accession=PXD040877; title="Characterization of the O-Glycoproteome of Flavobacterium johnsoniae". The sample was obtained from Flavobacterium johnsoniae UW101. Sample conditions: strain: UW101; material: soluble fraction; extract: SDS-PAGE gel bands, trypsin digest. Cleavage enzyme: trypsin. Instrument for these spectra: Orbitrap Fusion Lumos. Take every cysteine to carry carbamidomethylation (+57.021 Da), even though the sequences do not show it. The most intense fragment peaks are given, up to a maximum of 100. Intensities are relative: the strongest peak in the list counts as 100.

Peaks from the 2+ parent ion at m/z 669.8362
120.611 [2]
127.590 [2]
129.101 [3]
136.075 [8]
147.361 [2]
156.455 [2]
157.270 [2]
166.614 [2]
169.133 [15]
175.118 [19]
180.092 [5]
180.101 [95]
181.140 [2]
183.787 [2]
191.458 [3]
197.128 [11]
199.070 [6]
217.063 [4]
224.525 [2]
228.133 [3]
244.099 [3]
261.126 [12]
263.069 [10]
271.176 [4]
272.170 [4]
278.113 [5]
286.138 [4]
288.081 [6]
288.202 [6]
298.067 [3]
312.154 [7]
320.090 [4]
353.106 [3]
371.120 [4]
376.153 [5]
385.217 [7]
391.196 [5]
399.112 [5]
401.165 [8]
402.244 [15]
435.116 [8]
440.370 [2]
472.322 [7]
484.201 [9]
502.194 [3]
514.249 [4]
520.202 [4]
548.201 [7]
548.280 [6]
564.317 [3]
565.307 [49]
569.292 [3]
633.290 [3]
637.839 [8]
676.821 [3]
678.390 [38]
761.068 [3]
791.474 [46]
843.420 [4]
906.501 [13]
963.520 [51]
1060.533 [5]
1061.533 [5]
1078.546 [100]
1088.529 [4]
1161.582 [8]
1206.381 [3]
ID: LM[Oxidation]DGDLIYNLR (almost certain, 99%)
PTMs: oxidation on M2 | Formula: C58H95N15O19S | Precursor error: -5.3 ppm | Protein: UspA domain protein (Fjoh_2708, A5FGE1) | Location: 92-102 | Taxon: Flavobacterium johnsoniae | Measured neutral mass: 1337.658 Da | Residues whose order the peaks leave open: L1-M2
Peak annotations: imm Y at 136.075, y1 at 175.118, b2-CH4SO at 197.128, NL internal at 228.133, b2 at 261.126, M[Oxidation]D internal at 263.069, y2-NH3 at 271.176, YN internal at 278.113, GDL internal at 286.138, DGD internal at 288.081, y2 at 288.202, b3-CH4SO at 312.154, M[Oxidation]DG internal at 320.090, b3 at 376.153, y3-NH3 at 385.217, IYN internal at 391.196, DGDL internal at 401.165, y3 at 402.244, M[Oxidation]DGD internal at 435.116, b5-CH4SO at 484.201, a5 at 520.202, b5 at 548.201, y4-NH3 at 548.280, y4 at 565.307, p-CH4SO 2+ at 637.839, y5 at 678.390, y6 at 791.474, y7 at 906.501, y8 at 963.520, y9-H2O at 1060.533, y9-H2O iso1 at 1061.533, y9 at 1078.546, y10-CH4SO at 1161.582